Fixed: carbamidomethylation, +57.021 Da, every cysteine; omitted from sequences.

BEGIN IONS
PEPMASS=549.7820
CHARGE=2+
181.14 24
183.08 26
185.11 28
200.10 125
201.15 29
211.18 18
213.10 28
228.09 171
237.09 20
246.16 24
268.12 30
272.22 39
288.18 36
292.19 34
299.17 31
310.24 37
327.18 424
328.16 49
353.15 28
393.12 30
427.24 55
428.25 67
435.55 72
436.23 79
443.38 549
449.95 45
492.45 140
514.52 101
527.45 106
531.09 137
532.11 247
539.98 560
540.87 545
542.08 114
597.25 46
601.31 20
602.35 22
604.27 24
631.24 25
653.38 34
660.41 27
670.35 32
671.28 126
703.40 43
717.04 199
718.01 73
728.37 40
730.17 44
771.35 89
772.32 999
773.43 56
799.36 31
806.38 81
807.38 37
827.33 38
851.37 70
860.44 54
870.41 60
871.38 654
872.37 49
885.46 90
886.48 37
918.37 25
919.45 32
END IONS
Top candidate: NLVTEDVM[+15.9949]R[+6.0201]
Est. probability: 0.99
Mods: oxidation on M8 and a heavy SILAC label on R9; Molecular formula: C38[13C]6H77N13O17S; Backbone bonds with an ion: 6 of 8; Organism: Homo sapiens; Measured neutral mass: 1097.549 Da; Order taken from the database: N1-L2, E5-D6
Interpreted peaks: y1 181.14 | y2 328.16 | y3 427.24 | y5 671.28 | y6 772.32 | y7 871.38 | y7^2 436.23 | b2 228.09 | b3 327.18 | b4 428.25 | b7 771.35 | b8 918.37 | b2-NH3 211.18 | a2 200.10 | a3 299.17 | y6 13C 773.43 | y7 13C 872.37

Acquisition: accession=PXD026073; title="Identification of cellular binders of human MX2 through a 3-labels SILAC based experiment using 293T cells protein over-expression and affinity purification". organism=Homo sapiens. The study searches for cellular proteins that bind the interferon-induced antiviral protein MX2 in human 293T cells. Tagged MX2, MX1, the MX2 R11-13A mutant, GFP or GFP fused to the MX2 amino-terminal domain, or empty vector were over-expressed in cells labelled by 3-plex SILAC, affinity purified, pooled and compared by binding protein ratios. Cleaved with trypsin. The instrument in this experiment was LTQ Orbitrap Velos. Low-resolution MS/MS; allow 0.5 m/z on fragment masses.